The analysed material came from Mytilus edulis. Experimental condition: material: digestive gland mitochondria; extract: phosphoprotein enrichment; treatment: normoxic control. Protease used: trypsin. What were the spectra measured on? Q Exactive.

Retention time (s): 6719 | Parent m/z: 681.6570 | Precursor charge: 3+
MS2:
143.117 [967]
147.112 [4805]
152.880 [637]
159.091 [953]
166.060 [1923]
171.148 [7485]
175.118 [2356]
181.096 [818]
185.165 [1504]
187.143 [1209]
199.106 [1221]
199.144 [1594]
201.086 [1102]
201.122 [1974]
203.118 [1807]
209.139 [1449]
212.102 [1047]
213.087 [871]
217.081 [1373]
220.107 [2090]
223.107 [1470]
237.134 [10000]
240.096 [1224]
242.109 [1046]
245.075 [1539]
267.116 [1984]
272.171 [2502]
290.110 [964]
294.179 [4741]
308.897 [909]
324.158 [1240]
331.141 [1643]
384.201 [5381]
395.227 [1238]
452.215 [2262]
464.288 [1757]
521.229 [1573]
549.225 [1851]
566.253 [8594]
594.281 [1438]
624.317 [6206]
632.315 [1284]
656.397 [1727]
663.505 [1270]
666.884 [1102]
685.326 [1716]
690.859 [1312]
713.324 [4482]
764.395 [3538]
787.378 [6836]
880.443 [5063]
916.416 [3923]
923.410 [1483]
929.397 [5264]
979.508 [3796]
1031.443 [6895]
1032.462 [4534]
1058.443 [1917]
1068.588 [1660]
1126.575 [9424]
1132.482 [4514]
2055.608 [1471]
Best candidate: VVPPEQNFTDEYC(cam)GLFK, high, 99%
Modified residues: carbamidomethylation on C13 | Elemental formula: C93H135N21O29S | Cleavages seen: 10 of 16 | Residues whose order the peaks leave open: P3-N7, G14-L15
Peak annotations: 147.11: y1, 294.18: y2, 464.29: y4, 624.32: y5, 787.38: y6, 916.42: y7, 1031.44: y8, 1132.48: y9, 199.14: b2, 764.40: b7, 171.15: a2, 331.14: internal-C(cam)GL, 452.22: internal-PPEQ, 566.25: internal-PPEQN, 713.32: internal-PPEQNF